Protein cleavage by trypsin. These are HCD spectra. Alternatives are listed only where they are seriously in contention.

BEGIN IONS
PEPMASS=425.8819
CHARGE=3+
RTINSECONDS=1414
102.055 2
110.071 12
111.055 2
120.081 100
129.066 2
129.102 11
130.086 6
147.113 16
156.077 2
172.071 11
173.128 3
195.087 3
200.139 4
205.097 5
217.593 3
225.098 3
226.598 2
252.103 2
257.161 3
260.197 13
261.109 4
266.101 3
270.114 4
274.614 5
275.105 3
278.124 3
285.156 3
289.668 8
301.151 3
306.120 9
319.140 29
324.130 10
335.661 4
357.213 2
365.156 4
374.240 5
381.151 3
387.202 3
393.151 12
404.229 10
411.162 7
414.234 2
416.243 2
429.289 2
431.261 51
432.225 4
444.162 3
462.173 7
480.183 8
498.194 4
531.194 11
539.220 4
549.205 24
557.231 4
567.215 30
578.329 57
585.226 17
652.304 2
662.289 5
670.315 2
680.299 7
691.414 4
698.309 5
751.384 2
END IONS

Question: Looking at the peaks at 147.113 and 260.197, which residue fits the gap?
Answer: Subtraction gives 113.084, which matches the residue mass of leucine or isoleucine (L/I) (113.084).

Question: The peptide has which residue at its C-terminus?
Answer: K = lysine.

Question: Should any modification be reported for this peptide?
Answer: None.

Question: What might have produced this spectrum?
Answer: EGHSSSLFGNIK (high)

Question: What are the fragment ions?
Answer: 102.06 is a1, 110.07 is imm(H), 120.08 is imm(F), 129.10 is y1-H2O, 130.09 is y1-NH3, 147.11 is y1, 172.07 is internal-GN, 195.09 is internal-GH, 205.10 is internal-FG, 225.10 is internal-HS, 260.20 is y2, 285.16 is internal-GNI, 289.67 is y5²⁺, 306.12 is b3-H2O, 319.14 is internal-FGN, 324.13 is b3, 357.21 is y3-NH3, 374.24 is y3, 393.15 is b4-H2O, 411.16 is b4, 414.23 is y4-NH3, 431.26 is y4, 432.23 is internal-LFGN, 480.18 is b5-H2O, 498.19 is b5, 557.23 is a6, 567.22 is b6-H2O, 578.33 is y5, 585.23 is b6, 670.32 is a7, 680.30 is b7-H2O, 691.41 is y6, 698.31 is b7